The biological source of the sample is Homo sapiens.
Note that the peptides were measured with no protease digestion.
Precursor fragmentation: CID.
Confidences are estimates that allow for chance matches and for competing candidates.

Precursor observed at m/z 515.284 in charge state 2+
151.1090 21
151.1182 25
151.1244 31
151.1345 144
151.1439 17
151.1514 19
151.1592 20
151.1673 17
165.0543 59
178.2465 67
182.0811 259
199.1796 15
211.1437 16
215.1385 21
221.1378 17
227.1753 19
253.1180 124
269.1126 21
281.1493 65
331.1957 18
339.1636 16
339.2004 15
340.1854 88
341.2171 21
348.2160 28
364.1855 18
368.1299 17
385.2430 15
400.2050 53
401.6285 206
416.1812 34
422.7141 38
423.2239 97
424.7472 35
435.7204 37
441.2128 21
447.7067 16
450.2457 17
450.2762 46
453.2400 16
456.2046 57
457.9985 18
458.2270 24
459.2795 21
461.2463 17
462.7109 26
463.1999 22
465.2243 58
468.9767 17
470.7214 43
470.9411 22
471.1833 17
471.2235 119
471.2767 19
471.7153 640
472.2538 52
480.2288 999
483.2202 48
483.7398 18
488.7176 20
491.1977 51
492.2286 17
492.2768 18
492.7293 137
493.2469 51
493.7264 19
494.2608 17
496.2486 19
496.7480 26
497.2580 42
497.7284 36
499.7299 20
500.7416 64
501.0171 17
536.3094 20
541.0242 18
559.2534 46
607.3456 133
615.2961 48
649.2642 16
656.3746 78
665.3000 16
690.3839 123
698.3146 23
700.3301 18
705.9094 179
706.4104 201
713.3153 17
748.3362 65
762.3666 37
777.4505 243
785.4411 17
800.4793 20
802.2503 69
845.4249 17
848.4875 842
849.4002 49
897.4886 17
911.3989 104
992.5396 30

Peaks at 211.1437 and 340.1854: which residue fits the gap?
Between the peaks lies a gap of 129.0417, matching glutamate (E), for which the residue mass is 129.0426.

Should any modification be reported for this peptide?
None to report.

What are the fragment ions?
y1 +Y 182.0811, y2 +A 253.1180, y4 +GL 423.2239, y5 +L 536.3094, y7 +PG 690.3839, b2 +LP 211.1437, b3 +E 340.1854, b5 +PG 494.2608, b6 +L 607.3456, b8 +GL 777.4505, b9 +A 848.4875, internal GLGL 341.2171

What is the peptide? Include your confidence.
LPEPGLGLAY
Reliability: 0.99
Also possible: none in contention

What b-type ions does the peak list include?
b2, b3, b5, b6, b8 and b9.

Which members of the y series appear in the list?
y1, y2, y4, y5 and y7.